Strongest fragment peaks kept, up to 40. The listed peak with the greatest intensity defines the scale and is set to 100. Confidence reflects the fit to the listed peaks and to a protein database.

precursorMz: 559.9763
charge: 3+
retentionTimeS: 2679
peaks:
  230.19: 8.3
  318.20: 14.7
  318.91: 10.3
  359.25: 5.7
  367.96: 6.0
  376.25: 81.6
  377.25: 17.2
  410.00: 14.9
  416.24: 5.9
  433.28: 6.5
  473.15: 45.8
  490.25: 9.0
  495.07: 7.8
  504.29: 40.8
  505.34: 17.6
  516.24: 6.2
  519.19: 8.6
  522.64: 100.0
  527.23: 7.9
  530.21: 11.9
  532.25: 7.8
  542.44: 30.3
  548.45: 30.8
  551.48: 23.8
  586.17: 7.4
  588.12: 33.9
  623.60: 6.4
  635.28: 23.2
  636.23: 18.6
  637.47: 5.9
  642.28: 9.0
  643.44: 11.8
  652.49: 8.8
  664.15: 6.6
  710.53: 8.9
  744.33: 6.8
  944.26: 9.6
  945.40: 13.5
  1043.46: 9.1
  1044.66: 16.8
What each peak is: 318.20 y3(2+), 376.25 y1, 377.25 y1+i, 416.24 b5(2+), 473.15 b6(2+), 504.29 y2, 505.34 y2+i, 522.64 b7(2+), 588.12 b8(2+), 635.28 y3, 944.26 b6, 1043.46 b7
Ranking:
- [TMT6plex]-EEEVDLVMQK[TMT6plex] | 99%
Mods: a TMT 6/10/11-plex tag on the N-terminus and a TMT 6/10/11-plex tag on K10
Chemical formula: C67[13C]8H126N14[15N]2O24S
Matched intensity: 56%
Backbone bonds with an ion: 5 of 9
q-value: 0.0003
Neutral mass: 1676.907 Da

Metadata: The sample originates from Homo sapiens. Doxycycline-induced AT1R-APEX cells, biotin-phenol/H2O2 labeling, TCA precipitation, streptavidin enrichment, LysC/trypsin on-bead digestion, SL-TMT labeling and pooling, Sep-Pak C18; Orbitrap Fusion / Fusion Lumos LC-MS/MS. The proteins had been digested by trypsin. The spectra were recorded with CID fragmentation. The fragment scans are low resolution (about ±0.5 m/z).